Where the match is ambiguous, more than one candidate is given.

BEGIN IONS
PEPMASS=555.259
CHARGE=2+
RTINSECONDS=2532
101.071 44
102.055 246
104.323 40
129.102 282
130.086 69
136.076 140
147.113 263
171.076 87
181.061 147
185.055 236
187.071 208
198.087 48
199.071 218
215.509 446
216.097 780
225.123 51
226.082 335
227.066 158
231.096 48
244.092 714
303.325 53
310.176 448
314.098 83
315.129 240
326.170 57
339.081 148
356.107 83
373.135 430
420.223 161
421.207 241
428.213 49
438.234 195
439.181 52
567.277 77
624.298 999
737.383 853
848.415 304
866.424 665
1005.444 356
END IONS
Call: (+42.01)-NSEVQAYEK
Assignment confidence: 80%
Next best: (+42.01)-NSEVQAEYK (10%)
Two adjacent residues could be the other way round.
Observed mass: 1108.503 Da
Assignments (best match): y1 at 147.113 | y6 at 737.383 | y7 at 866.424 | b2 at 244.092 | b3 at 373.135 | y1-H2O at 129.102 | y1-NH3 at 130.086 | y3-H2O at 421.207 | y7-H2O at 848.415 | b2-H2O at 226.082 | b2-NH3 at 227.066 | b3-NH3 at 356.107 | a2 at 216.097 | int EVQA at 428.213 | imm. Q at 101.071 | imm. E at 102.055 | imm. Y at 136.076

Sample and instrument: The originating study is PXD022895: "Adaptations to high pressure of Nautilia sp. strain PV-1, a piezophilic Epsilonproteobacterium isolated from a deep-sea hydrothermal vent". Species of origin: Nautilia sp. PV-1. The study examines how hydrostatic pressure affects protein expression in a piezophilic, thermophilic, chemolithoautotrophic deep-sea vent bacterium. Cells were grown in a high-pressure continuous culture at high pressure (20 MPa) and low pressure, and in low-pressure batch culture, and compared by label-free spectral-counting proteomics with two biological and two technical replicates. The sample: strain: PV-1; material: cells; genome: NZ_CP026530. The proteins were cleaved with trypsin. Instrument | Q Exactive HF.